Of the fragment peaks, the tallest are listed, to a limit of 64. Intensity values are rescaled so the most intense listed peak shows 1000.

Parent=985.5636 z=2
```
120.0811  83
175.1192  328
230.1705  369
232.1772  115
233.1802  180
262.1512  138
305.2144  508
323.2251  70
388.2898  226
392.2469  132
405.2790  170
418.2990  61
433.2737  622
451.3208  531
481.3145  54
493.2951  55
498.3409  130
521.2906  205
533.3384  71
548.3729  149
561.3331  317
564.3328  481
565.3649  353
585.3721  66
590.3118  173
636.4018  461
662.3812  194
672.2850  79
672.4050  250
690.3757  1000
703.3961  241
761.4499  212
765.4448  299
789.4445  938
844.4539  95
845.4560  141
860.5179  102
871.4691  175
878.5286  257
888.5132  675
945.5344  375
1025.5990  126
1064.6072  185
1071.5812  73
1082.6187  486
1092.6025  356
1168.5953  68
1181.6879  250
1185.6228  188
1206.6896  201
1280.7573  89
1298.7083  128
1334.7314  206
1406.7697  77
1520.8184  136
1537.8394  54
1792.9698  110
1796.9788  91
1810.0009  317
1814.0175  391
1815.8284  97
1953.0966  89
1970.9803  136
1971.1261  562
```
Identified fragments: y1 at 451.3208, y2 at 565.3649, y3 at 636.4018, y4 at 765.4448, y5 at 878.5286, y6 at 1025.5990, y7 at 1082.6187, y8 at 1181.6879, y9 at 1280.7573, b1 at 433.2737, b2 at 561.3331, b3 at 690.3757, b4 at 789.4445, b5 at 888.5132, b6 at 945.5344, b7 at 1092.6025, b9 at 1334.7314, y5-H2O at 860.5179, y7-H2O at 1064.6072, y11-NH3 at 1520.8184, a1 at 405.2790, a2 at 533.3384, a3 at 662.3812, a4 at 761.4499, Imm-F at 120.0811, cleaved tag at 305.2144
Possible sequences:
1) (tmtpro)-QQEVVGFLEANK(tmtpro)	99%
Calculated mass: 1969.1130 Da; Error: -0.2 ppm; Bond coverage: 11 of 11; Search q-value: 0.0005; Protein match: SH3 domain-binding glutamic acid-rich protein (SH3BGR, P55822); Position in protein: 83-94; Observed mass: 1969.113 Da; Residues the ladder does not order: none

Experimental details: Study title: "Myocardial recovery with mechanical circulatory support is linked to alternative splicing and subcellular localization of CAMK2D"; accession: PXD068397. Source species: Homo sapiens. Proteolysis: trypsin. These spectra were measured on Q Exactive HF-X. Fragments with a clear isotope pattern were recalculated as singly charged ions.